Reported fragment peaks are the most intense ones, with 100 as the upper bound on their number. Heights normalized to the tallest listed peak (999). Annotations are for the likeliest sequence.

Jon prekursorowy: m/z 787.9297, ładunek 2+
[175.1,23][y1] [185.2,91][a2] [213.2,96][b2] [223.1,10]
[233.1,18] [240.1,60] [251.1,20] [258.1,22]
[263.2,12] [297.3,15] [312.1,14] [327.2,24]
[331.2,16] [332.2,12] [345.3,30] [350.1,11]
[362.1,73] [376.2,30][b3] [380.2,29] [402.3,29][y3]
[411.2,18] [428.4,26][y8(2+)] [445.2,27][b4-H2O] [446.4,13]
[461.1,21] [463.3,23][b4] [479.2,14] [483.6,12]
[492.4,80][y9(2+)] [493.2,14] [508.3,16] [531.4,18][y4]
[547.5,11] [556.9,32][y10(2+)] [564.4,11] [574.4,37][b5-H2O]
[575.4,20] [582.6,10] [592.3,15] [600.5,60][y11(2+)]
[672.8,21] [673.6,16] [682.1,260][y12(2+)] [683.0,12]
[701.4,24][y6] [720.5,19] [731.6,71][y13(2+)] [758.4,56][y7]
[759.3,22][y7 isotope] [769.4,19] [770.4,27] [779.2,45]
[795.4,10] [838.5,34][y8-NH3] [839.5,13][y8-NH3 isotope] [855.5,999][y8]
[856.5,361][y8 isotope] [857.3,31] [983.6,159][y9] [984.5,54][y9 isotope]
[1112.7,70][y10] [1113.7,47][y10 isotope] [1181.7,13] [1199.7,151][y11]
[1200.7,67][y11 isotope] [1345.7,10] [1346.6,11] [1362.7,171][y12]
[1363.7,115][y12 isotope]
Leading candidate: IVYSEKPGGLENLR
Estimated probability: 0.99
Formula: C70H115N19O22; Precursor mass error: -1.0 ppm; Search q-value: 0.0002; Measured neutral mass: 1573.845 Da

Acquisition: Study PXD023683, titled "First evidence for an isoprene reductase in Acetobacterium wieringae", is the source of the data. Proteolytic enzyme: trypsin. Instrument: Orbitrap Fusion Lumos, HCD. Expect fragment mass errors of up to 0.5 m/z.